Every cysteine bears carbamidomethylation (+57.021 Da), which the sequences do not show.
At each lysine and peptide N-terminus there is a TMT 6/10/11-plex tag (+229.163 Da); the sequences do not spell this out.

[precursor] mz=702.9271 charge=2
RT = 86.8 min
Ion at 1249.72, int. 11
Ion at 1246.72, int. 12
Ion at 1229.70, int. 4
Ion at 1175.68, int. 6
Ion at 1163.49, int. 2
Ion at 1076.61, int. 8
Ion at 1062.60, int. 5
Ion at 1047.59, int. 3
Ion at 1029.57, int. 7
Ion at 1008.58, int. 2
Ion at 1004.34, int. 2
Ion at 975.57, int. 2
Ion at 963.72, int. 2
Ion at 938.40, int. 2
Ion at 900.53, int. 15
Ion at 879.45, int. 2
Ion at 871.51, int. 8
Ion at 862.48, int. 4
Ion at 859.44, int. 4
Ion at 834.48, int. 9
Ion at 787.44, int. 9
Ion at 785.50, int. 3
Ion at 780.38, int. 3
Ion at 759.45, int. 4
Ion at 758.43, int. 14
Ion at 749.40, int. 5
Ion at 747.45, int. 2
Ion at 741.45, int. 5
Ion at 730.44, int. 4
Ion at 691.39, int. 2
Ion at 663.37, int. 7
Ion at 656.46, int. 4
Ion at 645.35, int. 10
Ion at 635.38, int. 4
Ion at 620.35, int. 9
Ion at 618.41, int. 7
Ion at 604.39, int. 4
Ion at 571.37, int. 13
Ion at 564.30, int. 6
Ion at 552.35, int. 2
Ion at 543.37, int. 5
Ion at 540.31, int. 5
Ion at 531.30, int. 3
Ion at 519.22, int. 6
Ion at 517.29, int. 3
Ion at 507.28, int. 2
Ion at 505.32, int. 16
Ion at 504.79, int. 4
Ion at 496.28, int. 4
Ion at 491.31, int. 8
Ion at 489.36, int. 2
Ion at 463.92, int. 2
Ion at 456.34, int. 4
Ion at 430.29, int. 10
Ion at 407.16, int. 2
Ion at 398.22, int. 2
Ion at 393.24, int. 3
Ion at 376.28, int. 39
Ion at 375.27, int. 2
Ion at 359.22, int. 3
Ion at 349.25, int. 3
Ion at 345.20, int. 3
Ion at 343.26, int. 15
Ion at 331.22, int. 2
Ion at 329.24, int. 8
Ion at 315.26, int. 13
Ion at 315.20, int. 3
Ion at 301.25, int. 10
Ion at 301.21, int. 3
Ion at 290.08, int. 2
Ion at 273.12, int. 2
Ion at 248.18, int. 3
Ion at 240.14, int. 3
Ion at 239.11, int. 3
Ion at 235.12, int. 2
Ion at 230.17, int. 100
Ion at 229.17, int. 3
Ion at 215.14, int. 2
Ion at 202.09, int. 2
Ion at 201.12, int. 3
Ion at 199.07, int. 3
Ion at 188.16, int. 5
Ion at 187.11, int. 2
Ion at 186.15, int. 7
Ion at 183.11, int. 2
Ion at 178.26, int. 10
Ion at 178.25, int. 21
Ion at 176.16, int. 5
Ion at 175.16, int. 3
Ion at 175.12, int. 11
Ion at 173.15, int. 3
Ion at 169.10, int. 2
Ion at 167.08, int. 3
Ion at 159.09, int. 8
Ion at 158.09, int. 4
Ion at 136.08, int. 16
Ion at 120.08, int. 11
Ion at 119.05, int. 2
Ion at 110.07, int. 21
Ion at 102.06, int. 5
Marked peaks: 376.28 = y1 +K, 505.32 = y2 +E, 620.35 = y3 +D, 749.40 = y4 +E, 862.48 = y5 +L, 975.57 = y6 +L, 1076.61 = y7 +T, 329.24 = b1 +V, 430.29 = b2 +T, 543.37 = b3 +L, 656.46 = b4 +L, 785.50 = b5 +E, 900.53 = b6 +D, 1029.57 = b7 +E, 301.25 = a1, 102.06 = Imm-E, 230.17 = tag ion
Rank 1: VTLLEDEK, near certain, 99%
PTMs: only the fixed ones | Formula: C57[13C]8H111N11[15N]2O20 | Backbone bonds with an ion: 7 of 7 | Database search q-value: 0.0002 | Observed mass: 1403.840 Da

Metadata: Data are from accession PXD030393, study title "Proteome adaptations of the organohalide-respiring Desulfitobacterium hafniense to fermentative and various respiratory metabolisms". Sample origin: Desulfitobacterium hafniense DCB-2. Sample details: strain: DCB-2; material: cells; extract: OFF-Gel peptide fraction; fraction: 01. The enzyme used for digestion was trypsin. Data were collected with HCD fragmentation on Orbitrap Fusion Lumos.